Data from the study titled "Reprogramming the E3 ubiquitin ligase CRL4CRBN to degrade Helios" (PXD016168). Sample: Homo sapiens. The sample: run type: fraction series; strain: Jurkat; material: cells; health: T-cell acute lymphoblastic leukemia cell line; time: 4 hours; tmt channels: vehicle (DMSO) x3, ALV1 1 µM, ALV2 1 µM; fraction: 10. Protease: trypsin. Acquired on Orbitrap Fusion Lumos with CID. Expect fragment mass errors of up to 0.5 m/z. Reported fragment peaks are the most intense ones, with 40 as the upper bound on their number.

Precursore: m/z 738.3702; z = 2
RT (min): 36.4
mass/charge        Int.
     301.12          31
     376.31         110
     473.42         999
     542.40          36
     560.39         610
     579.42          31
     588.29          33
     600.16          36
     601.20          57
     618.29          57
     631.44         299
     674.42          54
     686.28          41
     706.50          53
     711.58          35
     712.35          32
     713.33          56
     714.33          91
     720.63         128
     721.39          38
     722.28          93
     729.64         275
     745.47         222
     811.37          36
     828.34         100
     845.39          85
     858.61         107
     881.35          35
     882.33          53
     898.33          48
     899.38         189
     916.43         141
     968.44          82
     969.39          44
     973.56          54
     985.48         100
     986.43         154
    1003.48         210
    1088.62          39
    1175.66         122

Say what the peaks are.
473.42 (y2), 560.39 (y3), 631.44 (y4), 729.64 (p-H2O++), 745.47 (y5), 1003.48 (b9), 899.38 (b8-NH3), 986.43 (b9-NH3), 916.43 (b8), 1175.66 (y9), 376.31 (y1), 858.61 (y6), 985.48 (b9-H2O), 828.34 (b7-NH3), 714.33 (b6-NH3), 845.39 (b7), 601.20 (b5-NH3), 618.29 (b5), 713.33 (b6-H2O), 973.56 (y7), 898.33 (b8-H2O), 1088.62 (y8), 600.16 (b5-H2O), 542.40 (y3-H2O), 588.29 (y9++), 301.12 (b2), 579.42 (y9-H2O++)

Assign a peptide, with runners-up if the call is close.
  WNSDDLNASPK[TMT6plex]: 99%

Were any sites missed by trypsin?
No.

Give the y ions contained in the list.
y1, y2, y3, y4, y5, y6, y7, y8 and y9.

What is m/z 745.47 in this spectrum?
The signal at m/z 745.47 corresponds to y5, namely the last 5 residues (NASPK), charge 1+.

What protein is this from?
TELO2-interacting protein 1 homolog (TTI1, O43156), residues 451 to 461.